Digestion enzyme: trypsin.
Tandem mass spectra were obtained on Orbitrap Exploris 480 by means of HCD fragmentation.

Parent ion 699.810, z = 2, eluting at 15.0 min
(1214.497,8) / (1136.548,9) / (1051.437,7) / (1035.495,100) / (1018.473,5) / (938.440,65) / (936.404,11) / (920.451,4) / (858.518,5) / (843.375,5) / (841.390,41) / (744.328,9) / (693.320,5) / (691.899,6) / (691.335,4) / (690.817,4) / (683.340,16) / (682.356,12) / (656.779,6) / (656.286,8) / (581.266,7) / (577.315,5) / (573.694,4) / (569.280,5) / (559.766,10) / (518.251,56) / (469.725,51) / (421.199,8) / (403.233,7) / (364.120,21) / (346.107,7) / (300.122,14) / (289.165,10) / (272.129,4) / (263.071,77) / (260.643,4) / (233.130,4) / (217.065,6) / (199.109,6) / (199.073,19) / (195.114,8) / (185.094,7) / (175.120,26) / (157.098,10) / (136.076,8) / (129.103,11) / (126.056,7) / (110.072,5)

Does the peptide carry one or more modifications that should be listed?
Yes, the peptide is modified: oxidation on M1.

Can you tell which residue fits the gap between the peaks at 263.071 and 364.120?
The spacing of 101.049 matches threonine (T), whose residue mass is 101.048.

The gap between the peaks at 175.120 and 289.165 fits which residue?
A difference of 114.045 is observed; it matches asparagine (N), residue mass 114.043.

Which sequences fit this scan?
M(+15.99)DTPPPYYENR
Estimated probability: 0.99

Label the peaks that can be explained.
175.120 (y1); 289.165 (y2); 581.266 (y4); 841.390 (y6); 421.199 (y6²⁺); 938.440 (y7); 469.725 (y7²⁺); 1035.495 (y8); 518.251 (y8²⁺); 1136.548 (y9); 263.071 (b2); 364.120 (b3); 1018.473 (y8-NH3); 559.766 (y9-H2O²⁺); 199.073 (b2-CH4SO); 300.122 (b3-CH4SO); 346.107 (b3-H2O); 195.114 (internal-PP); 199.109 (internal-TP); 136.076 (imm. Y)

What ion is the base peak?
At m/z 1035.495: y8, corresponding to the last 8 residues (PPPYYENR), charge 1+.

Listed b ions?
b2 and b3.

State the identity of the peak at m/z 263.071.
Ion: b2. m/z: 263.071. Corresponds to the first 2 residues (MD), charge 1+.